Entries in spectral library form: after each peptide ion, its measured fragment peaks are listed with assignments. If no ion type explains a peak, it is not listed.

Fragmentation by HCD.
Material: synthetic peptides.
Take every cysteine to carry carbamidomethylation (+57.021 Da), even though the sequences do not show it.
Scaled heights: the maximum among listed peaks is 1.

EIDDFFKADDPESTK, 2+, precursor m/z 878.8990
120.081(0.02) (Imm-F)
129.102(0.05) (y1-H2O)
130.086(0.02) (y1-NH3)
147.113(0.05) (y1)
215.139(0.10) (a2)
225.123(0.03) (b2-H2O)
230.150(0.02) (y2-H2O)
243.133(0.04) (b2)
248.160(0.08) (y2)
276.170(0.03) (internal FK)
335.192(0.15) (y3)
340.151(0.03) (b3-H2O)
378.129(0.03) (internal DDF)
430.190(0.02) (internal KADD)
455.177(0.09) (b4-H2O)
473.188(0.07) (b4)
495.743(0.01) (y9(2+))
525.200(0.02) (internal DDFF)
543.277(0.04) (y5-H2O)
561.288(1.00) (y5)
569.275(0.02) (y10(2+))
592.261(0.06) (a5)
602.244(0.05) (b5-H2O)
620.255(0.09) (b5)
642.809(0.10) (y11(2+))
676.315(0.12) (y6)
700.322(0.15) (y12(2+))
739.328(0.03) (a6)
749.320(0.02) (b6-H2O)
757.836(0.16) (y13(2+))
767.324(0.06) (b6)
791.341(0.08) (y7)
814.377(0.06) (y14(2+))
844.368(0.02) (y8-H2O)
862.379(0.26) (y8)
869.894(0.75) (prec-H2O(2+))
895.413(0.02) (b7)
948.451(0.02) (b8-H2O)
966.459(0.05) (b8)
990.474(0.18) (y9)
1063.464(0.02) (b9-H2O)
1081.483(0.08) (b9)
1137.541(0.15) (y10)
1178.500(0.10) (b10-H2O)
1196.510(0.43) (b10)
1284.609(0.05) (y11)
1399.641(0.02) (y12)
1422.601(0.04) (b12)
1509.630(0.02) (b13)
1514.664(0.05) (y13)
Assignment confidence: very strong, 99%

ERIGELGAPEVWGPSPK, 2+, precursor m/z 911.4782
127.086(0.05) (internal GP-CO)
129.102(0.61) (y1-H2O)
130.086(0.11) (y1-NH3)
147.113(0.23) (y1)
155.081(0.10) (internal GP)
157.096(0.11) (internal PS-CO)
159.092(0.27) (Imm-W)
167.081(0.05) (internal PS-H2O)
185.092(0.08) (internal PS)
226.119(0.06) (internal GAP)
226.154(0.31) (y2-H2O)
227.103(0.16) (internal PE)
242.113(0.06) (internal GPS)
244.165(1.00) (y2)
269.125(0.13) (b2-NH3)
286.151(0.13) (b2)
300.155(0.09) (internal IGE)
326.171(0.10) (internal PEV)
331.197(0.08) (y3)
410.239(0.08) (y4-H2O)
428.250(0.13) (y4)
485.272(0.41) (y5)
557.301(0.06) (a5)
585.300(0.14) (b5)
671.348(0.15) (y6)
697.852(0.05) (b13(2+))
738.380(0.06) (b7-NH3)
755.406(0.07) (b7)
798.444(0.17) (a8)
826.445(0.26) (b8)
996.513(0.08) (y9)
1024.542(0.25) (a10)
1034.516(0.06) (b10-H2O)
1052.536(0.62) (b10)
1123.605(0.20) (a11)
1151.603(0.19) (b11)
1309.692(0.36) (a12)
1337.688(0.07) (b12)
1366.697(0.21) (y13)
1394.703(0.21) (b13)
Assignment confidence: very strong, 99%

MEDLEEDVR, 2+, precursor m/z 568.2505
104.053(0.16) (Imm-M)
175.119(0.07) (y1)
201.123(0.01) (internal DL-CO)
217.081(0.04) (internal ED-CO)
229.117(0.02) (internal DL)
233.095(0.30) (a2)
245.076(0.01) (internal ED)
261.090(0.60) (b2)
274.187(0.23) (y2)
358.160(0.03) (internal EDL)
376.117(0.31) (b3)
389.213(0.05) (y3)
438.213(0.01) (y7(2+))
461.207(0.09) (a4)
489.201(0.12) (b4)
493.722(0.01) (y8-H2O(2+))
502.730(0.04) (y8(2+))
518.257(0.20) (y4)
559.241(0.20) (prec-H2O(2+))
618.243(0.08) (b5)
647.300(0.41) (y5)
747.287(0.02) (b6)
760.383(0.23) (y6)
857.399(0.02) (y7-H2O)
862.313(0.10) (b7)
875.410(1.00) (y7)
1004.452(0.28) (y8)
Assignment confidence: very strong, 99%

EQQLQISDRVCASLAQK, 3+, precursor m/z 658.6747
129.102(0.57) (y1-H2O)
130.086(0.18) (y1-NH3)
147.113(0.39) (y1)
200.103(0.10) (internal AQ)
201.123(0.07) (internal IS)
214.155(0.17) (internal QL-CO)
240.098(1.00) (b2-H2O)
242.150(0.23) (internal QL)
257.124(0.15) (internal QQ)
257.161(0.21) (y2-H2O)
258.108(0.25) (b2)
258.145(0.36) (y2-NH3)
275.172(0.22) (y2)
346.208(0.31) (y3)
368.156(1.00) (b3-H2O)
370.209(0.07) (internal QQL)
386.166(0.12) (b3)
459.293(0.08) (y4)
481.241(0.23) (b4-H2O)
516.785(0.15) (y9(2+))
546.324(0.08) (y5)
574.296(0.08) (y10(2+))
609.302(0.09) (b5-H2O)
617.815(0.80) (y11(2+))
674.356(0.73) (y12(2+))
729.382(0.15) (y13-H2O(2+))
729.874(0.34) (y13-NH3(2+))
738.384(0.62) (y13(2+))
777.398(0.16) (y7)
794.929(0.46) (y14(2+))
850.446(0.21) (y15-NH3(2+))
858.956(0.27) (y15(2+))
1130.562(0.10) (y10-NH3)
1234.622(0.07) (y11)
Assignment confidence: very strong, 99%

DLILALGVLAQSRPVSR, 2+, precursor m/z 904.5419
112.087(0.12) (Imm-R-NH3)
171.112(0.11) (internal LG)
175.119(0.74) (y1)
185.128(0.14) (internal LA)
197.128(0.13) (internal PV)
199.179(0.21) (internal LI-CO)
201.123(0.59) (a2)
213.160(0.15) (internal VL)
227.175(0.24) (internal LI)
229.118(1.00) (b2)
245.128(0.15) (y2-NH3)
270.180(0.15) (internal LGV)
342.201(1.00) (b3)
455.287(0.22) (b4)
458.274(0.35) (y4)
526.326(0.13) (b5)
585.343(0.11) (y11(2+))
684.378(0.12) (y6-NH3)
733.947(0.15) (y14(2+))
847.024(0.24) (y16(2+))
847.529(0.29) (y16(2+) M+1)
883.472(0.23) (y8-NH3)
996.558(0.23) (y9-NH3)
1013.598(0.18) (y9)
1152.643(0.38) (y11-NH3)
1169.656(0.15) (y11)
1265.718(0.18) (y12-NH3)
1336.763(0.14) (y13-NH3)
1353.789(0.18) (y13)
Assignment confidence: very strong, 99%